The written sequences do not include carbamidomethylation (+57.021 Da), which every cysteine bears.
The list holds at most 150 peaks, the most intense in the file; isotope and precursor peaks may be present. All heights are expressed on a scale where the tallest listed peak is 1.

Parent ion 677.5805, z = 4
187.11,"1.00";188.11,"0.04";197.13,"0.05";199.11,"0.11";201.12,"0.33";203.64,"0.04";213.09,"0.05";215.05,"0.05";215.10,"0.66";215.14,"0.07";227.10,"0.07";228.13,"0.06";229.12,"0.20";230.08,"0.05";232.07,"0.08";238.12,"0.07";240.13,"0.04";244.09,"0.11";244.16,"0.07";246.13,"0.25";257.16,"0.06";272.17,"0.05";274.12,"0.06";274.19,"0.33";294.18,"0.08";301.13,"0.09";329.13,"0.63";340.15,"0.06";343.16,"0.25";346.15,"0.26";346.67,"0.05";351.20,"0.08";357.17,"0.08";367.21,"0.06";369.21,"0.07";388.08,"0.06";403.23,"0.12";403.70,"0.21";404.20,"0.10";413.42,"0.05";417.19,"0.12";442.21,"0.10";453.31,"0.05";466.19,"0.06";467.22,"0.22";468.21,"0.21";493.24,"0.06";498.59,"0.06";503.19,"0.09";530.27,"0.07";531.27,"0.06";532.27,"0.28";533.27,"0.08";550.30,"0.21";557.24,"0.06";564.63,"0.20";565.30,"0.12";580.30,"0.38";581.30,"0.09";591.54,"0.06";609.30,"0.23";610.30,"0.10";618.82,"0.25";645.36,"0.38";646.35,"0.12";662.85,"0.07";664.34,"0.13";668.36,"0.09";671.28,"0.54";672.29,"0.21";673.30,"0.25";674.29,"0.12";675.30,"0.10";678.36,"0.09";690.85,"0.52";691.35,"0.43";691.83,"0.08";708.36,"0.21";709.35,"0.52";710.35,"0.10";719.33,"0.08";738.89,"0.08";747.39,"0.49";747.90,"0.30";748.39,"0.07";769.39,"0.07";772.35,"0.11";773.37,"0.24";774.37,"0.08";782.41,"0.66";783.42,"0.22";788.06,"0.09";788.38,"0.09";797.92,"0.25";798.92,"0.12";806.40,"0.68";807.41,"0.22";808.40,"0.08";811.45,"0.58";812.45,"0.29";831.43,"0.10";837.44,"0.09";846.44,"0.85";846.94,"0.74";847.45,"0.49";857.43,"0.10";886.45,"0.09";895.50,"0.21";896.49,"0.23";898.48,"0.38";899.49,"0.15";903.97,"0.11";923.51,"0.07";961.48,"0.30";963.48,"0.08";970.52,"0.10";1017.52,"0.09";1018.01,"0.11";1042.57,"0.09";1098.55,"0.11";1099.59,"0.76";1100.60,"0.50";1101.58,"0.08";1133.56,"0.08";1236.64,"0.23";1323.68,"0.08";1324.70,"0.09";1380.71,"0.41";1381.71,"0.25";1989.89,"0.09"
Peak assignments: 274.19 (y2 +VR), 403.23 (y3 +E), 532.27 (y4 +E), 645.36 (y5 +L), 782.41 (y6 +H), 895.50 (y7 +I), 1042.57 (y8 +F), 1099.59 (y9 +G), 550.30 (y9 2+), 367.21 (y9 3+), 1236.64 (y10 +H), 618.82 (y10 2+), 1323.68 (y11 +S), 1380.71 (y12 +G), 690.85 (y12 2+), 747.39 (y13 2+ +L), 797.92 (y14 2+ +T), 846.44 (y15 2+ +P), 564.63 (y15 3+), 903.97 (y16 2+ +D), 1017.52 (y18 2+ +LN), 788.06 (y21 3+ +PAC), 215.10 (b2 +DV), 257.16 (y2-NH3), 738.89 (y13-NH3 2+), 837.44 (y15-H2O 2+), 187.11 (a2), 197.13 (int TL-H2O), 199.11 (int PT), 201.12 (int EV-CO), 213.09 (int DP), 215.14 (int TL), 228.13 (int LN), 229.12 (int EV), 230.08 (int ND), 232.07 (int AC), 246.13 (int CL-CO), 274.12 (int CL), 329.13 (int PAC), 343.16 (int LND), 369.21 (int PTLG), 442.21 (int PACL), 503.19 (int CLND), 671.28 (int PACLND), 188.11 (a2 isotope), 533.27 (y4 isotope), 672.29 (int PACLND isotope), 691.35 (y12 2+ isotope), 747.90 (y13 2+ isotope), 748.39 (y13 2+ 2nd isotope), 783.42 (y6 isotope), 846.94 (y15 2+ isotope), 847.45 (y15 2+ 2nd isotope), 1100.60 (y9 isotope), 1381.71 (y12 isotope)
Suggested sequence: DVMPACLNDPTLGSHGFIHLEEVR (prob. 0.99)
Modified residues: only the fixed ones; Formula: C117H183N33O37S2; Precursor mass error: +1.3 ppm; Share of listed intensity explained: 59%; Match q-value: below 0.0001; Protein: EPHX4 (MEDL_55303, A0A8S3ULQ1); Species: Mytilus edulis; Measured neutral mass: 2706.293 Da; Stretches of unproven order: D1-V2, P4-C6, L7-N8, V23-R24

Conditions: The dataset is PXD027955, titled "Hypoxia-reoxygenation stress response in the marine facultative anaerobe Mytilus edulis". Species: Mytilus edulis. Protease: trypsin. MS/MS acquired on Q Exactive.